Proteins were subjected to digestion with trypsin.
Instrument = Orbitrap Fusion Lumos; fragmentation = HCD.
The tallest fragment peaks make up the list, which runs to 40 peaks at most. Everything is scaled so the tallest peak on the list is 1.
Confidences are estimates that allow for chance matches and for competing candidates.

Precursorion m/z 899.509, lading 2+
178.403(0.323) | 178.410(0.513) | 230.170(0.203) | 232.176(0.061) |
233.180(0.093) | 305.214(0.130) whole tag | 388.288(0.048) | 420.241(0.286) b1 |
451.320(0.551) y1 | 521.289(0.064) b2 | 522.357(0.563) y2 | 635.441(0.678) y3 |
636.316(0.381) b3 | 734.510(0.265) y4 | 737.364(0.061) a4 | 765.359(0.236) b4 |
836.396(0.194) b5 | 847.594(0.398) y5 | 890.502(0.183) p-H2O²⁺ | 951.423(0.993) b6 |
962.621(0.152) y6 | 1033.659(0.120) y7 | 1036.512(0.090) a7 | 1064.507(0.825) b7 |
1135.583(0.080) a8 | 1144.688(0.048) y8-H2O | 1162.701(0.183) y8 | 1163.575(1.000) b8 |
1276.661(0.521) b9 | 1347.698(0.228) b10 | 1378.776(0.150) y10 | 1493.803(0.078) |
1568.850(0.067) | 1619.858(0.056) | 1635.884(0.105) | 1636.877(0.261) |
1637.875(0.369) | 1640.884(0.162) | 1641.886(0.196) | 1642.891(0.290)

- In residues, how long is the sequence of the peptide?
  11 residues.

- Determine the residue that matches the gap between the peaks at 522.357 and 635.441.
  The gap amounts to 113.084; the matching residue is leucine or isoleucine (L/I) at residue mass 113.084.

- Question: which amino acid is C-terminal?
  K (lysine).

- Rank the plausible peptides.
  [TMTpro]-DTDEADLVLAK[TMTpro] - confident, 99%

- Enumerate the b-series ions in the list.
  b1, b2, b3, b4, b5, b6, b7, b8, b9 and b10.

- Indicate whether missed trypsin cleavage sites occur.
  No missed cleavages.

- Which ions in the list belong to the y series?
  y1, y2, y3, y4, y5, y6, y7, y8 and y10.

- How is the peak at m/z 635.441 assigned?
  The signal at m/z 635.441 is annotated y3: the last 3 residues (LAK), charge 1+.